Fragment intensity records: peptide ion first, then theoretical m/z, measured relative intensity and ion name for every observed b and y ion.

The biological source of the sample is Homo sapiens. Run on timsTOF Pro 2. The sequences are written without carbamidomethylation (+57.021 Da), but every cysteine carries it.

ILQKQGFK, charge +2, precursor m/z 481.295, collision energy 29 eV
[294.181, 38] "y2"
[351.203, 32] "y3"
[355.234, 20] "b3"
[479.261, 53] "y4"
[483.329, 31] "b4"
[607.356, 34] "y5"
[611.388, 42] "b5"
[668.409, 47] "b6"
[735.415, 100] "y6"
[815.477, 15] "b7"
[848.499, 81] "y7"

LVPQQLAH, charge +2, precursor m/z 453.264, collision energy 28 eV
[227.114, 86] "y2"
[340.198, 81] "y3"
[468.257, 82] "y4"
[596.315, 100] "y5"
[693.368, 52] "y6"
[792.436, 40] "y7"

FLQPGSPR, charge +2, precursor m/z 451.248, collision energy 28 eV
[261.160, 8] "b2"
[272.172, 10] "y2"
[359.204, 2] "y3"
[389.218, 6] "b3"
[416.225, 22] "y4"
[486.271, 6] "b4"
[513.278, 100] "y5"
[641.337, 45] "y6"
[754.421, 3] "y7"

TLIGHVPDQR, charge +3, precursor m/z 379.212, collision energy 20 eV
[215.139, 24] "b2"
[261.655, 20] "b5(2+)"
[303.178, 17] "y2"
[376.196, 30] "y6(2+)"
[404.707, 24] "y7(2+)"
[418.204, 16] "y3"
[461.249, 100] "y8(2+)"
[515.257, 93] "y4"
[517.791, 25] "y9(2+)"
[522.303, 23] "b5"
[614.326, 33] "y5"
[751.385, 22] "y6"
[808.406, 17] "y7"

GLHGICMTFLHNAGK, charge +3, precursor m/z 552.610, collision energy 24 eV
[275.171, 55] "y3"
[308.172, 52] "b3"
[320.182, 33] "y6(2+)"
[393.716, 82] "y7(2+)"
[444.240, 97] "y8(2+)"
[509.761, 100] "y9(2+)"
[526.273, 47] "y5"
[638.308, 81] "b6"
[674.829, 93] "y12(2+)"
[691.329, 23] "b12(2+)"
[743.358, 55] "y13(2+)"
[755.358, 83] "b14(2+)"
[786.426, 39] "y7"
[870.396, 83] "b8"
[887.473, 48] "y8"
[1017.464, 91] "b9"
[1018.514, 66] "y9"

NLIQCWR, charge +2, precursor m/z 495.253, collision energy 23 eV
[228.134, 63] "b2"
[341.218, 67] "b3"
[361.198, 40] "y2"
[521.229, 100] "y3"
[629.308, 54] "b5"
[649.287, 62] "y4"
[762.372, 72] "y5"
[875.456, 45] "y6"

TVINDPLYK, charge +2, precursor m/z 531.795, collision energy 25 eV
[201.123, 45] "b2"
[423.260, 20] "y3"
[520.313, 22] "y4"
[635.340, 100] "y5"
[749.383, 44] "y6"
[753.414, 37] "b7"
[862.467, 86] "y7"
[916.477, 30] "b8"
[961.535, 31] "y8"

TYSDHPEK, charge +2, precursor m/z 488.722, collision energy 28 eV
[265.118, 28] "b2"
[373.208, 47] "y3"
[510.267, 26] "y4"
[604.236, 33] "b5"
[625.294, 75] "y5"
[712.326, 100] "y6"
[875.389, 28] "y7"